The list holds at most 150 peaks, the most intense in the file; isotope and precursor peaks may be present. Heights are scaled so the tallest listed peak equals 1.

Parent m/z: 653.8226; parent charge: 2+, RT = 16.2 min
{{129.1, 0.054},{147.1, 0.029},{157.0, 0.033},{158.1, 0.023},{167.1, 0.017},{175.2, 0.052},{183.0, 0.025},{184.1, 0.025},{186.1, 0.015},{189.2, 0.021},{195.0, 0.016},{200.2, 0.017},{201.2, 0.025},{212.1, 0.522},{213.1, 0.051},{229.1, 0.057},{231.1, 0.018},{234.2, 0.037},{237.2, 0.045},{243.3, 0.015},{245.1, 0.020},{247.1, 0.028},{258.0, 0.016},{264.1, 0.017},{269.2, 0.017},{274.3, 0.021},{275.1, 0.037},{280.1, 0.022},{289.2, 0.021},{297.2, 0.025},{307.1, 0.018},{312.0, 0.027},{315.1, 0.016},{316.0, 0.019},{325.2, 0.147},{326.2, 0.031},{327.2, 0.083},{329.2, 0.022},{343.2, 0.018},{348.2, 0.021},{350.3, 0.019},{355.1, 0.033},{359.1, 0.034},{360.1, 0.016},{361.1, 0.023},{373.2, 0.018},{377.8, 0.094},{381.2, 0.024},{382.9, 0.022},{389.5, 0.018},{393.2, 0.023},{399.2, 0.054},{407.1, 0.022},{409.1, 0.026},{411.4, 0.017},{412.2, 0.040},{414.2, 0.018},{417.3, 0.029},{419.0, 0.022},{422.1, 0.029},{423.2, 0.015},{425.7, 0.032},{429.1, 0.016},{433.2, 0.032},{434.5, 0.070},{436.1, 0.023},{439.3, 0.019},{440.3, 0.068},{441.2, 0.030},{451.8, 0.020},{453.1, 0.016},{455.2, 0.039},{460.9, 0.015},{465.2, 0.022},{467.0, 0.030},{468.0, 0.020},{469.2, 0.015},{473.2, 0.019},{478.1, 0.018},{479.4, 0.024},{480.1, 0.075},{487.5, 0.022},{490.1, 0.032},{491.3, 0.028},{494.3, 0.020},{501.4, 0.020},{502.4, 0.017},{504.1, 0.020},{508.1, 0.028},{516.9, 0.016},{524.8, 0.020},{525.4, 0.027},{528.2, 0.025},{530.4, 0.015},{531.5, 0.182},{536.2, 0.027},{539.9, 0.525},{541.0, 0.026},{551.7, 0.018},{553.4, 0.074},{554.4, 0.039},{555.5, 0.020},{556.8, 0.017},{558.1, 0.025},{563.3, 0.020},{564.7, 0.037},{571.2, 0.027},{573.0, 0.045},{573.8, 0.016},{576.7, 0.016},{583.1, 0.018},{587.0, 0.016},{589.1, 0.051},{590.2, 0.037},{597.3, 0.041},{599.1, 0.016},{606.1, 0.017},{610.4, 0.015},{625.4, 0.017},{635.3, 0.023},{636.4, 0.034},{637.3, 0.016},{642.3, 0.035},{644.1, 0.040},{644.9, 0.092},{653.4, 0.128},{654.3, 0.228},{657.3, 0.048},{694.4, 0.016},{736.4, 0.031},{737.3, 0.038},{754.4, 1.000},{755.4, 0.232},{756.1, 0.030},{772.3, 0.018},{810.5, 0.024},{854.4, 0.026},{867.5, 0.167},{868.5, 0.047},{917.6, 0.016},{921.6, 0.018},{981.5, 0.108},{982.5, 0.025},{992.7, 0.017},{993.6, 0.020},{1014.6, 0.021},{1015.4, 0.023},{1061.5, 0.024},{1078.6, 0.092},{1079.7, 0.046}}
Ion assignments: y1 +R (175.2), y3 +SH (399.2), y4 +E (528.2), y5 +E (657.3), y6 +P (754.4), y6++ (377.8), y7 +L (867.5), y8 +N (981.5), y9 +P (1078.6), y9++ (539.9), b2 +ID (229.1), b4 +PN (440.3), b5 +L (553.4), y3-H2O (381.2), y6-H2O (736.4), a2 (201.2), precursor-H2O++ (644.9), y6 isotope (755.4), y7 isotope (868.5), y8 isotope (982.5), y9 isotope (1079.7)
Potential peptides:
#1 IDPNLPEESHR, probability 0.99
Modified residues: none
Formula: C55H87N17O20
Calculated monoisotopic mass: 1305.6313 Da
Bonds covered: 8 of 10
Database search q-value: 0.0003
Protein match: L-arabinose isomerase (Ccel_1033, B8I9D5)
Residues: 235-245
Protein's organism: Ruminiclostridium cellulolyticum
Precursor neutral mass: 1305.631 Da

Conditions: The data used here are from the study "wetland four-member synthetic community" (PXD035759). Sample details: organism: Ruminiclostridium cellulolyticum + Desulfovibrio vulgaris + Methanospirillum hungatei + Methanosaeta concilii; strain: H10 + Hildenborough + JF-1 + GP6; material: cells (quad-culture cell pellet); medium: modified VM medium with 10 g/L cellulose. The proteins were cleaved with trypsin. Which instrument and fragmentation? LTQ Orbitrap Elite and HCD. The fragment scans are low resolution (about ±0.5 m/z).